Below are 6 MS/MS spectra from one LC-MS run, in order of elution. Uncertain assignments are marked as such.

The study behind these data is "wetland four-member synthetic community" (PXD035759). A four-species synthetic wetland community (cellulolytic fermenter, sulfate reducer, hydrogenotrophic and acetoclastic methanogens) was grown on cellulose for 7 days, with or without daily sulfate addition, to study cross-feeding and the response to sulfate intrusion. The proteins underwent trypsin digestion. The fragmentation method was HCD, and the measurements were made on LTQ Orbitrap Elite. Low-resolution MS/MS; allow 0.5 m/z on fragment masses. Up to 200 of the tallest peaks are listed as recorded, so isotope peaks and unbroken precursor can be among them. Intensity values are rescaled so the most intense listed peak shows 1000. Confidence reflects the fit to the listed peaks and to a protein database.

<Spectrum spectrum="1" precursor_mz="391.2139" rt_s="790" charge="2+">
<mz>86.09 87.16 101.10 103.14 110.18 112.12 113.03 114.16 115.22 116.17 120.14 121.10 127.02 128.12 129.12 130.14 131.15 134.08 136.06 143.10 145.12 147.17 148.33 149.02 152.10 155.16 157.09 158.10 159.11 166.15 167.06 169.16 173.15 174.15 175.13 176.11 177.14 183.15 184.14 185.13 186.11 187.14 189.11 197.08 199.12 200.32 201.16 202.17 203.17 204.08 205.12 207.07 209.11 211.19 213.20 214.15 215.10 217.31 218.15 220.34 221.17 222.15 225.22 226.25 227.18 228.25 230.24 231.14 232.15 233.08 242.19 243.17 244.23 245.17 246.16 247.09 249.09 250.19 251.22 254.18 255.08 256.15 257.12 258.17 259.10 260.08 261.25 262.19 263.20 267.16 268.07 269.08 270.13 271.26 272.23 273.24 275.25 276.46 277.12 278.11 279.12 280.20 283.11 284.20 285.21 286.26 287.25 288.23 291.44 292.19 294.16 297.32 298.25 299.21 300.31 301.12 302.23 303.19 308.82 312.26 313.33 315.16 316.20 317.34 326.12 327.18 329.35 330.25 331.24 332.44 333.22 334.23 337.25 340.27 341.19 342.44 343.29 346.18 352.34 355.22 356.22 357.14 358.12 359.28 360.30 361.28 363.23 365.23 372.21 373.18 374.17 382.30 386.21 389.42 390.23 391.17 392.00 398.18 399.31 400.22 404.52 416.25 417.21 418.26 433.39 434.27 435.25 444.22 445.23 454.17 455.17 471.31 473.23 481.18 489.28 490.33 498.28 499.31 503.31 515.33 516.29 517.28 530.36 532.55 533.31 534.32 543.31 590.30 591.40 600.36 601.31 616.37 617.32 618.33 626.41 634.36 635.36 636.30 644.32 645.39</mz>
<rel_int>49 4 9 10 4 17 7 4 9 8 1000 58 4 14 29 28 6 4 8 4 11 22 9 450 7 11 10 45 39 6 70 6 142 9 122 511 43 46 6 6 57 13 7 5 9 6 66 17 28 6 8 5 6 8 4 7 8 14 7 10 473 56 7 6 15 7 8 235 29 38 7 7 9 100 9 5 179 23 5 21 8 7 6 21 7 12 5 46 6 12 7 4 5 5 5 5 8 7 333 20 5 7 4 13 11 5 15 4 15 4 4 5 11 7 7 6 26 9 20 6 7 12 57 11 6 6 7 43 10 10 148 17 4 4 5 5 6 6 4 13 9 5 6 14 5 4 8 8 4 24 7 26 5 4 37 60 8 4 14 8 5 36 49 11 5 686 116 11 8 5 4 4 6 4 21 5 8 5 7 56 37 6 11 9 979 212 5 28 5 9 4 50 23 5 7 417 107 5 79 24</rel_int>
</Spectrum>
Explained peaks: 175.13 y1, 262.19 y2, 333.22 y3, 434.27 y4, 533.31 y5, 634.36 y6, 249.09 b2, 158.10 y1-NH3, 245.17 y2-NH3, 316.20 y3-NH3, 416.25 y4-H2O, 417.21 y4-NH3, 515.33 y5-H2O, 616.37 y6-H2O, 231.14 b2-H2O, 330.25 b3-H2O, 221.17 a2, 418.26 y4-NH3 iso1, 435.25 y4 iso1, 534.32 y5 iso1, 635.36 y6 iso1
Proposed peptides:
1) FTVTASR (0.98)

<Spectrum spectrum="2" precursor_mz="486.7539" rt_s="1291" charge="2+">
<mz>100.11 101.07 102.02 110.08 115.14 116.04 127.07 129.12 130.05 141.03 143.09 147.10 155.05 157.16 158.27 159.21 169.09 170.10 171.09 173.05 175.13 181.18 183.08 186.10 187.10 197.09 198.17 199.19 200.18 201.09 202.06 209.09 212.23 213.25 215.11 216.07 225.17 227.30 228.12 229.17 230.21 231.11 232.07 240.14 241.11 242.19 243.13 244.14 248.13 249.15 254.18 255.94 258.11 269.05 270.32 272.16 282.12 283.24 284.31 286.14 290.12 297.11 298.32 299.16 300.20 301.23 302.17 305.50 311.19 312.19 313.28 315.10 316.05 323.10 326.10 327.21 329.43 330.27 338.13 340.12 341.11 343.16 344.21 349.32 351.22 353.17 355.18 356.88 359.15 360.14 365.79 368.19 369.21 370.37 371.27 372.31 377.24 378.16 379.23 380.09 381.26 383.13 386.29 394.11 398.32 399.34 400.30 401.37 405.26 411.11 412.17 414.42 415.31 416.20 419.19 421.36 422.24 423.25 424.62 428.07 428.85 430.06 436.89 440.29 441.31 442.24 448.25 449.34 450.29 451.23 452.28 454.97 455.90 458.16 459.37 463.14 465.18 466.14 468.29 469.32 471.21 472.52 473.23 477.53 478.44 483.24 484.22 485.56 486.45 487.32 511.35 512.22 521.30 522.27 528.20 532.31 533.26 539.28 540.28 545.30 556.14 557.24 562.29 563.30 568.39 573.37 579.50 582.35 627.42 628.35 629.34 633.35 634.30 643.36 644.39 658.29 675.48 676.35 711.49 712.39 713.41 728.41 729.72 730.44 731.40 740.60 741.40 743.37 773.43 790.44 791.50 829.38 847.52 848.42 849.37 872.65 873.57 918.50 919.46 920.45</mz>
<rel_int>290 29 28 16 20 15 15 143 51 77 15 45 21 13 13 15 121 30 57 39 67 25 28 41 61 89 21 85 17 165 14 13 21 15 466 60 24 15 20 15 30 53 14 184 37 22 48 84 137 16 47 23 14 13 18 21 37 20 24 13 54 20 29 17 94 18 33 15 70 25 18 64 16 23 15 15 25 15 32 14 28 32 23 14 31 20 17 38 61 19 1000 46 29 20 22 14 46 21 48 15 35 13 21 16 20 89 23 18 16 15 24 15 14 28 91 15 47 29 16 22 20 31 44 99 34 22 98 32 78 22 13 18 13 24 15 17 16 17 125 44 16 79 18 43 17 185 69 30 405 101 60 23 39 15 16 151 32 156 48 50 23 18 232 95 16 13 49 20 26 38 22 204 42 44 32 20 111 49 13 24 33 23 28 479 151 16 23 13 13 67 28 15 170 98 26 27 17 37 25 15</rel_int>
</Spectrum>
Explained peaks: 175.13 y1, 290.12 y2, 419.19 y3, 532.31 y4, 633.35 y5, 730.44 y6, 365.79 y6²⁺, 243.13 b2, 225.17 b2-H2O, 215.11 a2, 533.26 y4 iso1, 634.30 y5 iso1, 731.40 y6 iso1
Proposed peptides:
1) EIPTLEDR (0.98)

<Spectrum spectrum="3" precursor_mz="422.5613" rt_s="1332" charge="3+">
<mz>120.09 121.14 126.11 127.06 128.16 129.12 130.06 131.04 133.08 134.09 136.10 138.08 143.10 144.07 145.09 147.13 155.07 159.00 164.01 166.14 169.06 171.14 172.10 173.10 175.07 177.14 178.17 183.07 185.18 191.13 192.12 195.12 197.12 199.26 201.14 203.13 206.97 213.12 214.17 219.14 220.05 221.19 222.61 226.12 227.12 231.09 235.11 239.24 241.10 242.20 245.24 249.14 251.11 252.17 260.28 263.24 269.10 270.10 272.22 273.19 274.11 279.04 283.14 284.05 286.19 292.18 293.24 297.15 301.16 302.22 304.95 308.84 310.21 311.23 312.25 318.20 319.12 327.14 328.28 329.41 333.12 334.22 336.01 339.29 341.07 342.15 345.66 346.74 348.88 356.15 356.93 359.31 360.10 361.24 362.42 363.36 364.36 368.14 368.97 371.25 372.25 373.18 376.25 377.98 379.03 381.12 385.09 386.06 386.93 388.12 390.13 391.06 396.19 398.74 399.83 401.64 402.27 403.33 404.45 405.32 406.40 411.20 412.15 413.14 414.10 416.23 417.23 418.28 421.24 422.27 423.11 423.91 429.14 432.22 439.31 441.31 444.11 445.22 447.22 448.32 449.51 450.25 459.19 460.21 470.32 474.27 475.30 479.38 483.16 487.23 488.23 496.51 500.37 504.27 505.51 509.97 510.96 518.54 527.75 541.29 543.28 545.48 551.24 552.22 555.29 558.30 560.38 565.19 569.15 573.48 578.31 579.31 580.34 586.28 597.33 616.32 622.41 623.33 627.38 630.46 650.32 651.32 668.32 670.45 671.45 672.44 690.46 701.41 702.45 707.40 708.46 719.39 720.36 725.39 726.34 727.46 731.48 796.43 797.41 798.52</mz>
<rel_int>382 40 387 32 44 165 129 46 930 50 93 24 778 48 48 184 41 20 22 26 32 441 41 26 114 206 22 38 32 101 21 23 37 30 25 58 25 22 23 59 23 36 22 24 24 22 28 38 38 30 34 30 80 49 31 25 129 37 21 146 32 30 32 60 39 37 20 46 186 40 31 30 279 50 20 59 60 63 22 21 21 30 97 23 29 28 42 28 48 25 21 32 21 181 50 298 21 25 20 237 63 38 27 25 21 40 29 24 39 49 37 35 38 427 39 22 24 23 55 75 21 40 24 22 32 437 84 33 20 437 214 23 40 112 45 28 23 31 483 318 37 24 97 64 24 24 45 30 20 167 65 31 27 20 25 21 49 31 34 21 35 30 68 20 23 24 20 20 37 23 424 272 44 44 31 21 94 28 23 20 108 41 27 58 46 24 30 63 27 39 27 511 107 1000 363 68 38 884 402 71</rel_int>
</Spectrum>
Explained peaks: no assignments
Proposed peptides: no confident match

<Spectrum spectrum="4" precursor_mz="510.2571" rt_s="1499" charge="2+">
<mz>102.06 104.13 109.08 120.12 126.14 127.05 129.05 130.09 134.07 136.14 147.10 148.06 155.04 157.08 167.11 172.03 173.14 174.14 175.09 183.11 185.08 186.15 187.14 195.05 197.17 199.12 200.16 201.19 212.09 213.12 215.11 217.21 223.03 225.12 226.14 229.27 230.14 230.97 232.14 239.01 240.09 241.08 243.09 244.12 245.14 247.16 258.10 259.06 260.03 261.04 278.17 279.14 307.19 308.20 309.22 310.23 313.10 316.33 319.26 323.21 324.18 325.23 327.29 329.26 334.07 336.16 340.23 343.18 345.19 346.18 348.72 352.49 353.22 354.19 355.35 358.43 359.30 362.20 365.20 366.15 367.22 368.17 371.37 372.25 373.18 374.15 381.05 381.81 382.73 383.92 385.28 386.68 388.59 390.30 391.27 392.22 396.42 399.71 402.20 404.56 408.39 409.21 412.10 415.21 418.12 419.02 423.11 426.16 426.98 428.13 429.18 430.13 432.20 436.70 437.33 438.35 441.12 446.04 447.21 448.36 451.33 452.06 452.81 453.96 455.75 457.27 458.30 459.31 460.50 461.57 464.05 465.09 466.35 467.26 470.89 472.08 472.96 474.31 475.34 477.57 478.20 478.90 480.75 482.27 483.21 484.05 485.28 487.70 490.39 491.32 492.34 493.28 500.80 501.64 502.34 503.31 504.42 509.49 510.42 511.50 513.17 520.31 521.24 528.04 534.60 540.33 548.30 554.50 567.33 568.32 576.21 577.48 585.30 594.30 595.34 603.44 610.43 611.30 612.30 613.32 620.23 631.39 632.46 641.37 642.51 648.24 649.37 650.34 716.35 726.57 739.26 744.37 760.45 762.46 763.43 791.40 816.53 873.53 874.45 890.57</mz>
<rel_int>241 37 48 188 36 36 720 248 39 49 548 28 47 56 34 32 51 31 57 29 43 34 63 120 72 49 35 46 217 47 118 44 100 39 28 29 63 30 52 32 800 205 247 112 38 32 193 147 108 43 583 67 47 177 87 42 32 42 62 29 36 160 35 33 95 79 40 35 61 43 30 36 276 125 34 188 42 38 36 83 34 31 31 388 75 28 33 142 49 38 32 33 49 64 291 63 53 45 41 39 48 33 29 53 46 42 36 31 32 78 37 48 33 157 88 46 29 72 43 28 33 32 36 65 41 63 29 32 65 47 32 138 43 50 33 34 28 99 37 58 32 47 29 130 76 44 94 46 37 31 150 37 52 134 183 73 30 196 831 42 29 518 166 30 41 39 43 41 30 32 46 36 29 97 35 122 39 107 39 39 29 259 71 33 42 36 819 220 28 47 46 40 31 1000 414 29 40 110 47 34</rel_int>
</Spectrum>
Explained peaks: 147.10 y1, 278.17 y2, 391.27 y3, 520.31 y4, 649.37 y5, 325.23 y5²⁺, 762.46 y6, 381.81 y6²⁺, 258.10 b2, 129.05 y1-H2O, 240.09 b2-H2O, 353.22 b3-H2O, 482.27 b4-H2O, 611.30 b5-H2O, 102.06 a1, 230.14 a2, 343.18 a3, 873.53 b7 or y7-NH3, 392.22 y3 iso1, 521.24 y4 iso1, 650.34 y5 iso1, 763.43 y6 iso1
Proposed peptides:
1) EQLEEIMK (0.99)

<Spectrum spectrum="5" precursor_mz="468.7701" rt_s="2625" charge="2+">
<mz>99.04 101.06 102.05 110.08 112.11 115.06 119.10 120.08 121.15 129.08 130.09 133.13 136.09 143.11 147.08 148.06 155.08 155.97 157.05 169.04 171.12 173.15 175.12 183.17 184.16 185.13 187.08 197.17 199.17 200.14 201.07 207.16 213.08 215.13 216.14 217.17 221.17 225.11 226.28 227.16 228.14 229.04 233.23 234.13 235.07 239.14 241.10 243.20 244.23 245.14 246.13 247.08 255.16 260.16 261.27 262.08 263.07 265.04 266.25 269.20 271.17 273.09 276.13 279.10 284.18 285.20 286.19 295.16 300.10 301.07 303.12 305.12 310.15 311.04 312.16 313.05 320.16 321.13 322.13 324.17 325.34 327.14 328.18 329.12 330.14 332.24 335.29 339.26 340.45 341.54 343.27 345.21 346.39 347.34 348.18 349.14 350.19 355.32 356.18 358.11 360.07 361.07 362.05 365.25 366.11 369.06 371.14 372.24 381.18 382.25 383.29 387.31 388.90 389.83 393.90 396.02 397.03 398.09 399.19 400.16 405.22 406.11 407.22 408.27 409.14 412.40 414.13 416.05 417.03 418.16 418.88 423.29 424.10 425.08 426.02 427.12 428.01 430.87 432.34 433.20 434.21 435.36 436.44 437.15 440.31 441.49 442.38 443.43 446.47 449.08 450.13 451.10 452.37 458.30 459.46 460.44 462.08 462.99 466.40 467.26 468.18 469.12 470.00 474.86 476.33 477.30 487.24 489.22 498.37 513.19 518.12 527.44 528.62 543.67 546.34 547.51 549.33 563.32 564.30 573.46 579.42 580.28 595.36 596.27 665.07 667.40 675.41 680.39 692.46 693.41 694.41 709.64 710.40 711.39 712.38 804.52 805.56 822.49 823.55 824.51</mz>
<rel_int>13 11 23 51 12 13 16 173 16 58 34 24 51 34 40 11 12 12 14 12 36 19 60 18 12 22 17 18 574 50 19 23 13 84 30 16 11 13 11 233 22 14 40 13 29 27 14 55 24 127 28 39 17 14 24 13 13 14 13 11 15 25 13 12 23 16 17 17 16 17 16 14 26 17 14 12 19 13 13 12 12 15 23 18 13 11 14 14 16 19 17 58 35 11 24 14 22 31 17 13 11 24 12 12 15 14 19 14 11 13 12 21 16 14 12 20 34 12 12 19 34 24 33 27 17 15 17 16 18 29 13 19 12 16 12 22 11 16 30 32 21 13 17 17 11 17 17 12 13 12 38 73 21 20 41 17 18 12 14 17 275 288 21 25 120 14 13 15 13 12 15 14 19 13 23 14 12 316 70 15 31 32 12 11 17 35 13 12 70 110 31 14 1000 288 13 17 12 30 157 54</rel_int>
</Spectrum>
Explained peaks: 175.12 y1, 345.21 y3, 476.33 y4, 563.32 y5, 710.40 y6, 823.55 y7, 227.16 b2, 328.18 y3-NH3, 692.46 y6-H2O, 693.41 y6-NH3, 199.17 a2, 120.08 imm. F, 477.30 y4 iso1, 694.41 y6-NH3 iso1, 711.39 y6 iso1, 824.51 y7 iso1
Proposed peptides:
1) LLFSMGLR (0.98)

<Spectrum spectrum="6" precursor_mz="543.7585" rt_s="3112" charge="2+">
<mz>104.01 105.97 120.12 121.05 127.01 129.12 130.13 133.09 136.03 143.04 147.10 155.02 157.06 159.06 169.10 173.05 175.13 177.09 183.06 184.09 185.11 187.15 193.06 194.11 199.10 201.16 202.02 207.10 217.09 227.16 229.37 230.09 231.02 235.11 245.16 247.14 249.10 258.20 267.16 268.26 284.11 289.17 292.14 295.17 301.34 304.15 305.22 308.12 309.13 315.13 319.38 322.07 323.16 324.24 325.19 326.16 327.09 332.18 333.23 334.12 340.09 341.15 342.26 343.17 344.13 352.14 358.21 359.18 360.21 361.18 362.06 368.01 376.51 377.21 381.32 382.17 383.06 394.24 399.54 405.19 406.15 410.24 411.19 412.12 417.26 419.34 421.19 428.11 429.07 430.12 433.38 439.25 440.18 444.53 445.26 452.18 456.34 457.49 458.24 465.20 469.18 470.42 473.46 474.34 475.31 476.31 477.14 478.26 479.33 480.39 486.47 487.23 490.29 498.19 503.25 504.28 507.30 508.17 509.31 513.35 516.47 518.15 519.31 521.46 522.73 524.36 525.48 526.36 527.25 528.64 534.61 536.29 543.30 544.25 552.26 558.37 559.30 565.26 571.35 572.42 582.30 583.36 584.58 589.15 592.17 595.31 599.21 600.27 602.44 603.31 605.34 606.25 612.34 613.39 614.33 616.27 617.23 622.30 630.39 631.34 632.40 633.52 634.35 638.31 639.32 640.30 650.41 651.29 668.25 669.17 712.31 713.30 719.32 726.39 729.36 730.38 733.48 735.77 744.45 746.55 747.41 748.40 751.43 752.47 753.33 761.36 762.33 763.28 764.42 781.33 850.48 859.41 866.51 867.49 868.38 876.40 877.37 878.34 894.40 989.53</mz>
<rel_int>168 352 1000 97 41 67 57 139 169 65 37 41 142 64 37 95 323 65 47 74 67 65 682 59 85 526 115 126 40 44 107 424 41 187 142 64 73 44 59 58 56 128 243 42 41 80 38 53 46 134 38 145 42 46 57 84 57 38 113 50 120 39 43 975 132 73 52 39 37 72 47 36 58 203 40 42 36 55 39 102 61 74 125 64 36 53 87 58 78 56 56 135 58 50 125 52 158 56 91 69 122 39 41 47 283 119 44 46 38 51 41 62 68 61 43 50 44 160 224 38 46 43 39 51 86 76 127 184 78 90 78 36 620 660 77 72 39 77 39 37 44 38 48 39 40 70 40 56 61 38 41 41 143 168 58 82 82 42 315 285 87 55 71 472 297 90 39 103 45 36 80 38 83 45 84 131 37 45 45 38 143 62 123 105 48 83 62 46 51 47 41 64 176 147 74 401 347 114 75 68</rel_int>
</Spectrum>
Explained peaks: 105.97 y1, 193.06 y2, 340.09 y3, 487.23 y4, 230.09 b2, 343.17 b3, 456.34 b4, 600.27 b6, 747.41 b7, 894.40 b8, 175.13 y2-H2O, 469.18 y4-H2O, 726.39 y7-H2O, 325.19 b3-H2O, 326.16 b3-NH3, 439.25 b4-NH3, 582.30 b6-H2O, 729.36 b7-H2O, 730.38 b7-NH3, 876.40 b8-H2O, 315.13 a3, 120.12 imm. F, 457.49 b4 iso1, 748.40 b7 iso1
Proposed peptides:
1) NDLISGFFSS (0.95)